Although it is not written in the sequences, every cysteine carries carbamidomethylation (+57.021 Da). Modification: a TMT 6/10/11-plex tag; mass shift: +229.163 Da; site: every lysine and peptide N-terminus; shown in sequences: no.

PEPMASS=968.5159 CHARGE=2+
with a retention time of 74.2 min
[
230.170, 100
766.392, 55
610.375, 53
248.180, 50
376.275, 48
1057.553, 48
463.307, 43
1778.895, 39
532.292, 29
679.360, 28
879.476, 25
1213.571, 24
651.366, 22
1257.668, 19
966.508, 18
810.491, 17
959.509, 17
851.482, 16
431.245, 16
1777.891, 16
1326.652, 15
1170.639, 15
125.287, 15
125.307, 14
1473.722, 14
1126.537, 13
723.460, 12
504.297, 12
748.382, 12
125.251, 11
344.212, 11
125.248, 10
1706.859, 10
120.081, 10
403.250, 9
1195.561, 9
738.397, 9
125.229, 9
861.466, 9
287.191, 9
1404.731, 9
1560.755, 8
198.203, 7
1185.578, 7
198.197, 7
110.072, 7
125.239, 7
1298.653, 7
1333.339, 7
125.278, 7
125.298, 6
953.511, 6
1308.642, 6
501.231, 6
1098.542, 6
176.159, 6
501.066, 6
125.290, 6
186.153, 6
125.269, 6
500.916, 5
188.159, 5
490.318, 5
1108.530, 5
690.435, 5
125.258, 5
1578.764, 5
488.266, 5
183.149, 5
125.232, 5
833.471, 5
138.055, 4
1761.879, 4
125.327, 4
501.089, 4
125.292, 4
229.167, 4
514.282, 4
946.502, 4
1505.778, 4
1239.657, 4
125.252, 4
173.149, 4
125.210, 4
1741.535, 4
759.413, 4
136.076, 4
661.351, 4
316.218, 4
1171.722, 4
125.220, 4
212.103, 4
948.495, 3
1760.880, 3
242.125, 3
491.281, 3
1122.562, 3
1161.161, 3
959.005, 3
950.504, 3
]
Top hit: GGSTFSISCSIFSK (0.99)
Calculated monoisotopic mass: 1935.0177 Da | Precursor mass error: -0.3 ppm | Backbone bonds with an ion: 13 of 13 | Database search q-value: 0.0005 | Protein match: Deleted in malignant brain tumors 1 protein-like (A0A8C4ZAT6) | Protein positions: 870-883 | Stretches of unproven order: none
Labelled peaks:
| m/z | ion |
|---|---|
| 120.081 | imm(F) |
| 230.170 | intact tag |
| 287.191 | b1 |
| 316.218 | a2 |
| 344.212 | b2 |
| 376.275 | y1 |
| 403.250 | a3 |
| 431.245 | b3 |
| 463.307 | y2 |
| 504.297 | a4 |
| 514.282 | b4-H2O |
| 532.292 | b4 |
| 610.375 | y3 |
| 651.366 | a5 |
| 661.351 | b5-H2O |
| 679.360 | b5 |
| 723.460 | y4 |
| 738.397 | a6 |
| 748.382 | b6-H2O |
| 766.392 | b6 |
| 810.491 | y5 |
| 851.482 | a7 |
| 861.466 | b7-H2O |
| 879.476 | b7 |
| 948.495 | b8-H2O |
| 959.509 | precursor-H2O++ |
| 966.508 | b8 |
| 1057.553 | y7 |
| 1098.542 | a9 |
| 1108.530 | b9-H2O |
| 1126.537 | b9 |
| 1170.639 | y8 |
| 1185.578 | a10 |
| 1195.561 | b10-H2O |
| 1213.571 | b10 |
| 1239.657 | y9-H2O |
| 1257.668 | y9 |
| 1298.653 | a11 |
| 1308.642 | b11-H2O |
| 1326.652 | b11 |
| 1404.731 | y10 |
| 1473.722 | b12 |
| 1505.778 | y11 |
| 1560.755 | b13 |

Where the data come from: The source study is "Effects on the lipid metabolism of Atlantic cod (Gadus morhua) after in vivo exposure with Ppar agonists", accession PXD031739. Sample from Gadus morhua. Sample details: material: liver. Enzyme: trypsin. Mass spectrometer: Q Exactive. Fragmentation method: HCD.